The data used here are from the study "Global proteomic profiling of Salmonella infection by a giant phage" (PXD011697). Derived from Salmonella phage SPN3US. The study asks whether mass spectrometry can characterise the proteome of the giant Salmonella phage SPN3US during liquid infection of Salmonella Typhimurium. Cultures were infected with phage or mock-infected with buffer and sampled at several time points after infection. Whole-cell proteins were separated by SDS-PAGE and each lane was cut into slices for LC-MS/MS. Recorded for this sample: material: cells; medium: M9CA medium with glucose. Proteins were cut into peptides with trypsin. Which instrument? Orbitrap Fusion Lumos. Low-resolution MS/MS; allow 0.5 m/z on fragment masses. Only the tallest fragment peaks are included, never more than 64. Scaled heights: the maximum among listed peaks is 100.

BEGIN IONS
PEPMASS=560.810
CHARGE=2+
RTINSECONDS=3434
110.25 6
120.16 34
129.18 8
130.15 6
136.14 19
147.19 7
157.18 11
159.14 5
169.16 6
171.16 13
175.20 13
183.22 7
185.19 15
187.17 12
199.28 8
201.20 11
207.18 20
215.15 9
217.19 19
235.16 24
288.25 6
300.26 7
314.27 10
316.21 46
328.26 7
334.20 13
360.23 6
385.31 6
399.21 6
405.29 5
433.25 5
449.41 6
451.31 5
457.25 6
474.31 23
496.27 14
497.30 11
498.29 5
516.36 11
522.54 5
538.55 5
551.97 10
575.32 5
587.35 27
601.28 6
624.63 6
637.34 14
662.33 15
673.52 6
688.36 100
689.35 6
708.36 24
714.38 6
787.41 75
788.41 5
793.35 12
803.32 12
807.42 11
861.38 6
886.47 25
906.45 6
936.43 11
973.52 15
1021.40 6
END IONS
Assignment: FSVVTLNQGR
Estimated probability: 0.99
Monoisotopic mass: 1119.6037 Da
Intensity explained: 55%
Bond coverage: 8 of 9
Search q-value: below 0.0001
Source protein: YomR (SPN3US_0168, G5DER1)
Species: Salmonella phage
Order not fixed by the main ion series: Q8-G9
Interpreted peaks: 175.20 [y1]; 360.23 [y3]; 474.31 [y4]; 587.35 [y5]; 688.36 [y6]; 787.41 [y7]; 886.47 [y8]; 973.52 [y9]; 235.16 [b2]; 334.20 [b3]; 433.25 [b4]; 157.18 [y1-H2O]; 215.15 [y2-NH3]; 457.25 [y4-NH3]; 217.19 [b2-H2O]; 316.21 [b3-H2O]; 516.36 [b5-H2O]; 207.18 [a2]; 405.29 [a4]; 551.97 [precursor-H2O(2+)]; 689.35 [y6 isotope]; 788.41 [y7 isotope]